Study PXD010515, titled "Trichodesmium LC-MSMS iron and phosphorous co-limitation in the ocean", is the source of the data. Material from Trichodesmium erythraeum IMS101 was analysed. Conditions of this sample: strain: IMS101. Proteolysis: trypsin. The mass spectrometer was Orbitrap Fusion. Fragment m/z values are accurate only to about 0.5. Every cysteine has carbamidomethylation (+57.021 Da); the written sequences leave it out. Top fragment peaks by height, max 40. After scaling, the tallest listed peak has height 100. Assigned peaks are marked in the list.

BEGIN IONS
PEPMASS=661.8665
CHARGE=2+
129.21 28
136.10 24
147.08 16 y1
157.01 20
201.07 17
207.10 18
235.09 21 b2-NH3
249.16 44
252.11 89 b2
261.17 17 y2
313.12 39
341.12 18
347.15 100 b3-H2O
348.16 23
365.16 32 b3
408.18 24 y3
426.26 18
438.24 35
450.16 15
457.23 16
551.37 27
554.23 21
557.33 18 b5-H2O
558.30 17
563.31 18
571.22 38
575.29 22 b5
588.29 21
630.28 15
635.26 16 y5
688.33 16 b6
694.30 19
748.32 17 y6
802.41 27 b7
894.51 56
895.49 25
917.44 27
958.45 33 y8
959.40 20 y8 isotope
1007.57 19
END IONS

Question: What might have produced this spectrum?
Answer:
#1 HNLPLINIM[+15.9949]NK (99%)

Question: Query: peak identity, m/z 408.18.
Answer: Peak m/z 408.18 -> y3: the last 3 residues (MNK), charge 1+.

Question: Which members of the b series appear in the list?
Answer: b2, b3, b5, b6 and b7.

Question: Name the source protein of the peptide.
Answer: Valine--tRNA ligase (valS, Q10YZ0), residues 293 to 303.

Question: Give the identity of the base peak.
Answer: m/z 347.15: b3-H2O, the first 3 residues (HNL), charge 1+ after loss of water.